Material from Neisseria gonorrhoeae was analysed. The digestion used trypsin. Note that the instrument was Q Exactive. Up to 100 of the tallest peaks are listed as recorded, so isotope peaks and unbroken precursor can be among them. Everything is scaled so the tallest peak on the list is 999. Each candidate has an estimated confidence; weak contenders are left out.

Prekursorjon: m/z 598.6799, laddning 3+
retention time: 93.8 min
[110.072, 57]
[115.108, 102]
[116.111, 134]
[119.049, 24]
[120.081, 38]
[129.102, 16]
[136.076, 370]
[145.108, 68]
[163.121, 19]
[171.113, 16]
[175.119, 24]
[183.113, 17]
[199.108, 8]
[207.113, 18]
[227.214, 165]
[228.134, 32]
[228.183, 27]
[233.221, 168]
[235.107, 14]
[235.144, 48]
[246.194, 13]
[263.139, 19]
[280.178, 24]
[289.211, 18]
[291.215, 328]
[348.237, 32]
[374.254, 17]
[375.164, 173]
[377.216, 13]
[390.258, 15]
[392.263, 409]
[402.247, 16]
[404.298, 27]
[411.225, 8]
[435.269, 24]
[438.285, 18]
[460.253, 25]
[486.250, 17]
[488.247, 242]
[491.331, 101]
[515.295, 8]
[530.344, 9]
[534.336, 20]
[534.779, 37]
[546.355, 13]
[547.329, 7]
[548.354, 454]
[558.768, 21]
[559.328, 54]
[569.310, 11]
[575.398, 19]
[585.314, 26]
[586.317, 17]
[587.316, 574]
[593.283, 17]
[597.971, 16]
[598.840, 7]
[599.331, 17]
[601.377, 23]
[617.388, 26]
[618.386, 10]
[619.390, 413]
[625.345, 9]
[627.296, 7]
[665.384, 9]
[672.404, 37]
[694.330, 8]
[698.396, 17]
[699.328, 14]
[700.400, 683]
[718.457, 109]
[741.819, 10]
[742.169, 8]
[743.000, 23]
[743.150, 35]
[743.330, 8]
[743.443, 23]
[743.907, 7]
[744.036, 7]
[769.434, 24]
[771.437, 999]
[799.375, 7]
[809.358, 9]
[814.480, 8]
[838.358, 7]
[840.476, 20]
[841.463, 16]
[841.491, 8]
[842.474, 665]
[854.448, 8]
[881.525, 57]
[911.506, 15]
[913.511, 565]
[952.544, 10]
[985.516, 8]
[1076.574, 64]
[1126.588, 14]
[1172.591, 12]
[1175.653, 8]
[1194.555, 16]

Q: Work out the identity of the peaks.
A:
y1	291.215
y2	392.263
y3	491.331
y4	548.354
y5	619.390
y6	718.457
y7	881.525
b2	375.164
b3	488.247
b4	587.316
b5	700.400
b6	771.437
b7	842.474
b8	913.511
b9	1076.574
b10	1175.653
y2-H2O	374.254
y4-H2O	530.344
y5-H2O	601.377
b4-H2O	569.310
a3	460.253
a5	672.404
a6	743.443
a7	814.480
int VA	171.113
int AY-CO	207.113
int VAG	228.134
int AY	235.107
int YV-CO	235.144
int YV	263.139
immonium Y	136.076
tag ion	145.108
reporter ion	115.108
reporter ion	116.111

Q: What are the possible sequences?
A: [+144.1021]-N[+0.9840]DIVLAAAYVAGVTK[+144.1021]
Probability correct: 98%
Other contenders: none

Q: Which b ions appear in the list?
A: b2, b3, b4, b5, b6, b7, b8, b9 and b10.